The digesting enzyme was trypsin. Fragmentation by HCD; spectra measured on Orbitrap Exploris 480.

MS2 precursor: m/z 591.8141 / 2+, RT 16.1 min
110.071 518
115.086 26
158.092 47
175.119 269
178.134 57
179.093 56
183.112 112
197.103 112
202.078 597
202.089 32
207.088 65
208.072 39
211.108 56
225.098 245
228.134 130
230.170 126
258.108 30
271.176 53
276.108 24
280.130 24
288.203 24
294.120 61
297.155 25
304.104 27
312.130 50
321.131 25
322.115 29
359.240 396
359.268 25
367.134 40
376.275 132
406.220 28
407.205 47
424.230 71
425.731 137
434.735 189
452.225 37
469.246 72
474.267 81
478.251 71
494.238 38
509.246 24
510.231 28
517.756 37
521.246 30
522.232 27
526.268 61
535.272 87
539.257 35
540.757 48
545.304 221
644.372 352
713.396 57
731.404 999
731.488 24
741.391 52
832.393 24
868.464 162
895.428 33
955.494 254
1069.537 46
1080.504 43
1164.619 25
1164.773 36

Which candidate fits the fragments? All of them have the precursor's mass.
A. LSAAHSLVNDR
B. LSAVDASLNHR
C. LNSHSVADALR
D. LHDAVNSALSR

Answer: C

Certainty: 99%
Explained peaks:
y1: 175.119
y2: 288.203
y3: 359.240
y4: 474.267
y5: 545.304
y6: 644.372
y7: 731.404
y8: 868.464
y8^2: 434.735
y9: 955.494
y9^2: 478.251
y10: 1069.537
y10^2: 535.272
b2: 228.134
b4: 452.225
b5: 539.257
b9: 895.428
y1-NH3: 158.092
y2-NH3: 271.176
y7-H2O: 713.396
y8-H2O^2: 425.731
y9-H2O^2: 469.246
y10-H2O^2: 526.268
b2-NH3: 211.108
b3-H2O: 297.155
b5-H2O: 521.246
b5-NH3: 522.232
a4: 424.230
internal SH-CO: 197.103
internal SH-H2O: 207.088
internal SH: 225.098
internal ADA: 258.108
internal SHS-H2O: 294.120
internal SHS: 312.130
imm H: 110.071